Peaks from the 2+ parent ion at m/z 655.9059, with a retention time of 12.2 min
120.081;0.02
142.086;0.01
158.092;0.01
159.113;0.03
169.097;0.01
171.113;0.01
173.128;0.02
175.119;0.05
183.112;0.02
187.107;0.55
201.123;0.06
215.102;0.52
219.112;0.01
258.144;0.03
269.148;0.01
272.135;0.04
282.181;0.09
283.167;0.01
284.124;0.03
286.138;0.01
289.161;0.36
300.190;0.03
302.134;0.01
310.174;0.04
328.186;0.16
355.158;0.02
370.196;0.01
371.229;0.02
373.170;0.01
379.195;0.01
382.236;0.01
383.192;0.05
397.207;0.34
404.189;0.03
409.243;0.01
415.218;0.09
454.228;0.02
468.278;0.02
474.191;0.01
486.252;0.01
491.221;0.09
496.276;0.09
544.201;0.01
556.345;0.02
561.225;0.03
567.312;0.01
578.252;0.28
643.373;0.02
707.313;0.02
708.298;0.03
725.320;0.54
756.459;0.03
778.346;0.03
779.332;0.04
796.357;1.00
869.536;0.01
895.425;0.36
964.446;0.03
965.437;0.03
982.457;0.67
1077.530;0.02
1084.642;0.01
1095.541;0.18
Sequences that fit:
- ILNTLLSPAQLK 0.90
Mods: none | Molecular formula: C60H107N15O17 | Bonds covered: 5 of 11 | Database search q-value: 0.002 | Observed mass: 1309.797 Da | Order taken from the database: N3-T4, P8-K12
Peak annotations: 756.459 (y7) | 556.345 (y5) | 643.373 (y6) | 371.229 (y3-NH3) | 869.536 (y8) | 1084.642 (y10)

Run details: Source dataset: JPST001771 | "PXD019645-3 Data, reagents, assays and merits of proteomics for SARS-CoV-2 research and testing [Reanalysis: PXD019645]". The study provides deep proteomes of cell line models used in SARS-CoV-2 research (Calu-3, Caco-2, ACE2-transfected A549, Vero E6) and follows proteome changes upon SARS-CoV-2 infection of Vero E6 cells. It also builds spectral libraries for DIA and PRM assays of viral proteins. Conditions of this sample: material: cells. The protein sample was treated with trypsin for digestion. Acquired on Orbitrap Fusion Lumos.